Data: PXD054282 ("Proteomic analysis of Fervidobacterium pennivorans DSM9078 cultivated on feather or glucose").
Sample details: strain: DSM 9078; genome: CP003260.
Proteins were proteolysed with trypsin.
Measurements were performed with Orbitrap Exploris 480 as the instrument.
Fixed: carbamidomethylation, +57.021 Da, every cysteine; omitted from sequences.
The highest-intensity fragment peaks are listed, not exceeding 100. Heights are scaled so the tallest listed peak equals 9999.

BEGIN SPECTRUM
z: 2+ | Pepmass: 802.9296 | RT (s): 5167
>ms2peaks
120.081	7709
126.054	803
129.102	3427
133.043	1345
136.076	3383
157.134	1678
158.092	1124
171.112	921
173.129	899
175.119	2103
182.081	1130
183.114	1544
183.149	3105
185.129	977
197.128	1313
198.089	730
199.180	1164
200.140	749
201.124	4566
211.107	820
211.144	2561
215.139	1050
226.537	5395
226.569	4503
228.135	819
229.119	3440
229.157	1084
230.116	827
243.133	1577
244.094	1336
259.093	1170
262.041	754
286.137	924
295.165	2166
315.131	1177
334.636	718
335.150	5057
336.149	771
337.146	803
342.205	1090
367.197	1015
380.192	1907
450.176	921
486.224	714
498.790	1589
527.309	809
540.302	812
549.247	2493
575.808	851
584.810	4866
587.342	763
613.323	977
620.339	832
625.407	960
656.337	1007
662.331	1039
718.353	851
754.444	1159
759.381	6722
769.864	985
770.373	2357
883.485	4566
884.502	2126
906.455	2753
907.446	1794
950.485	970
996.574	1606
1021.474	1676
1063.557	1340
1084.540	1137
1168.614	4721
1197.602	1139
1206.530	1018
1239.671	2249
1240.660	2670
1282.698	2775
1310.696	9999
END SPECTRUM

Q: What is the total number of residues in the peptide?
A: Its length is 14 residues.

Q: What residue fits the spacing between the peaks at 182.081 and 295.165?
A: The spacing comes out at 113.084. That corresponds to leucine or isoleucine (L/I), residue mass 113.084.

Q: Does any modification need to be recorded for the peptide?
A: The answer is no.

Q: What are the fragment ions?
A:
182.08	y1
295.17	y2
625.41	b5
754.44	b6
883.49	b7
996.57	b8
498.79	b8++
527.31	b9++
1168.61	b10
584.81	b10++
1239.67	b11
620.34	b11++
1310.70	b12
575.81	b10-H2O++
199.18	a2
1282.70	a12
244.09	int GDA
315.13	int GDAA
136.08	imm. Y

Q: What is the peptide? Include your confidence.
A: LLRIEEELGDAAIY (99%)

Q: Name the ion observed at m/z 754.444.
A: The signal at m/z 754.444 corresponds to b6, namely the first 6 residues (LLRIEE), charge 1+.

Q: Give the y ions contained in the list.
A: y1 and y2.

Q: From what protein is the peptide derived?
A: Enolase (eno, H9UEN1), residues 407 to 420.

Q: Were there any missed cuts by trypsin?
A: 1 (after R3).